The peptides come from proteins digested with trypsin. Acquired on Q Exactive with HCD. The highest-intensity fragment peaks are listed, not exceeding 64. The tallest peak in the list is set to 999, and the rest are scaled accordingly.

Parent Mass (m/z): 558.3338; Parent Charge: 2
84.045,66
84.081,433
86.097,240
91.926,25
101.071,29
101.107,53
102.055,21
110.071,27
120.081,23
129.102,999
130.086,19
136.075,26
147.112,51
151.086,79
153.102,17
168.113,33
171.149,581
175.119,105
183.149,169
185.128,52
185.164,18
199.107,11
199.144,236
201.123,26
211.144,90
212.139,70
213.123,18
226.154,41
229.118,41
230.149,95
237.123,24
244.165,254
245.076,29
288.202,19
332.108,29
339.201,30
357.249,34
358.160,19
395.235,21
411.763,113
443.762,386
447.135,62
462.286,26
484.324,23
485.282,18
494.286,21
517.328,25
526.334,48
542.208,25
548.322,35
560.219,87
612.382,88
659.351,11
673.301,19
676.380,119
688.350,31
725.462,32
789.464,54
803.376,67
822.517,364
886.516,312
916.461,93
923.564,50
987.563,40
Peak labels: 84.045 Imm-Q-NH3, 84.081 Imm-K-NH3, 86.097 Imm-L/I, 101.071 Imm-Q, 101.107 a1, 175.119 y1, 212.139 b2-H2O, 213.123 b2-NH3, 230.149 b2, 288.202 y2, 339.201 internal PLQ, 395.235 y6 2+, 411.763 y7-CH4SO 2+, 443.762 y7 2+, 462.286 y8-CH4SO 2+, 484.324 y4-CH4SO, 485.282 y8-H2O 2+, 494.286 y8 2+, 526.334 precursor-CH4SO 2+, 548.322 y4, 612.382 y5-CH4SO, 659.351 y5-NH3, 676.380 y5, 725.462 y6-CH4SO, 789.464 y6, 822.517 y7-CH4SO, 886.516 y7, 923.564 y8-CH4SO, 987.563 y8
Likeliest peptide: KTPLQM(ox)LLR
Reliability: 0.99
Cleavages seen: 7 of 8 | Observed mass: 1114.653 Da | Stretches of unproven order: M6-L7
Another precursor seems to contribute: VVLDESDIPK (2+), giving 147.112 y1, 199.144 b2, 244.165 y2, 357.249 y3, 688.350 y6, 803.376 y7, 916.461 y8